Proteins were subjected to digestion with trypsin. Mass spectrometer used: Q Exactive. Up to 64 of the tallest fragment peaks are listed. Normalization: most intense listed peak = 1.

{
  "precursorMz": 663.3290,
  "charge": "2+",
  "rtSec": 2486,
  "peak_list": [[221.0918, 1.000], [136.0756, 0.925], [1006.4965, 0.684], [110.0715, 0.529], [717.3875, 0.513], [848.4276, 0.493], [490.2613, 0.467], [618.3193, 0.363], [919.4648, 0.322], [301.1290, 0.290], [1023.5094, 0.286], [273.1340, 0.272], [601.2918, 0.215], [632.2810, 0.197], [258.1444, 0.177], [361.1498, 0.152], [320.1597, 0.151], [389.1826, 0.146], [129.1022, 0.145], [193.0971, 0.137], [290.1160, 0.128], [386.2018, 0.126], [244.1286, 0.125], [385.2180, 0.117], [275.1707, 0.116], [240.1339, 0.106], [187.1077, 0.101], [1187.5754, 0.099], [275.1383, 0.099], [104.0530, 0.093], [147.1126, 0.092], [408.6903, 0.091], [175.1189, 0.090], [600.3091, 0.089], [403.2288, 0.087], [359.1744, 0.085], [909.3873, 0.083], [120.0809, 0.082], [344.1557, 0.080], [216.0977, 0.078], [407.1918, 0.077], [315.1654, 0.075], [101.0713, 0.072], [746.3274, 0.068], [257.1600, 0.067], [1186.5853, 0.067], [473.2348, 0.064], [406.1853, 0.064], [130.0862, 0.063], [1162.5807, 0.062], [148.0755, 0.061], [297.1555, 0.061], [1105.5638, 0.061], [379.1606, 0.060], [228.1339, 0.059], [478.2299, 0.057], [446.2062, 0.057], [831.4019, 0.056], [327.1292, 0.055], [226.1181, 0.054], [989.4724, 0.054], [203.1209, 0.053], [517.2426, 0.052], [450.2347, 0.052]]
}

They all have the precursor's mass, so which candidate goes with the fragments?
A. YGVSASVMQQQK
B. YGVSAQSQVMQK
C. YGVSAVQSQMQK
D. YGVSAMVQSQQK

Candidate D: YGVSAMVQSQQK. Count of matched b and y ions: 12 for A, 11 for B, 11 for C and 15 for D.

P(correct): 99%
What each peak is:
101.0713,imm. Q
104.0530,imm. M
129.1022,y1-H2O
130.0862,y1-NH3
136.0756,imm. Y
147.1126,y1
187.1077,int. VS
193.0971,a2
216.0977,int. QS
221.0918,b2
226.1181,int. GVS-H2O
228.1339,int. VQ
244.1286,int. GVS
257.1600,y2-H2O
258.1444,y2-NH3
275.1707,y2
290.1160,int. SAM
297.1555,int. VQS-H2O
315.1654,int. VQS
320.1597,b3
344.1557,int. QSQ
359.1744,int. MVQ
385.2180,y3-H2O
386.2018,y3-NH3
389.1826,b4-H2O
403.2288,y3
407.1918,b4
446.2062,int. MVQS
450.2347,a5
473.2348,y4-NH3
478.2299,b5
490.2613,y4
600.3091,y5-H2O
601.2918,y5-NH3
618.3193,y5
717.3875,y6
831.4019,y7-NH3
848.4276,y7
919.4648,y8
989.4724,y9-NH3
1006.4965,y9
1105.5638,y10
1162.5807,y11